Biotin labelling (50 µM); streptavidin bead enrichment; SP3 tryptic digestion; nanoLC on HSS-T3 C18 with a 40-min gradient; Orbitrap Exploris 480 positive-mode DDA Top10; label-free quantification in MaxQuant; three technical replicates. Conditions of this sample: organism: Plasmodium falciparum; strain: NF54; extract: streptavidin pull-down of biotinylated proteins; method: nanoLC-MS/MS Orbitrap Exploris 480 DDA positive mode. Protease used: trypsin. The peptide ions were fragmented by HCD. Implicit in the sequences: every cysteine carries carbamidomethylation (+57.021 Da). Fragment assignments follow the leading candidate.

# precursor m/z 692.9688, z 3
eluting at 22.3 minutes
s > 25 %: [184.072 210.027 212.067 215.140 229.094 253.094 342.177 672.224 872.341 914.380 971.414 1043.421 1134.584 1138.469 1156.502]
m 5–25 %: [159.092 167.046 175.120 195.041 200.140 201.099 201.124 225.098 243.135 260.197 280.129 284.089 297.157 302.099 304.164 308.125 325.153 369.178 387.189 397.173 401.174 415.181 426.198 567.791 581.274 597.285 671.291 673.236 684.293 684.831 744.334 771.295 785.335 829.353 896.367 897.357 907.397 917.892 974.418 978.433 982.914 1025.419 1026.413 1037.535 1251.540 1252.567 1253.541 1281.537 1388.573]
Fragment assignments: [(175.120, "y1"), (304.164, "y2"), (581.274, "y4"), (744.334, "y5"), (907.397, "y6"), (978.433, "y7"), (1138.469, "y8"), (1251.540, "y9"), (917.892, "y14++"), (243.135, "b2"), (401.174, "y3-NH3"), (829.353, "y13-NH3++"), (671.291, "b6-H2O"), (215.140, "a2")]
Top candidate: IECQGTHICAYYYNER
Estimated confidence: fairly confident
PTMs: only the fixed ones | Molecular formula: C89H129N25O29S2 | Calculated monoisotopic mass: 2075.8829 Da | Error: +0.8 ppm | Neutral mass: 2075.885 Da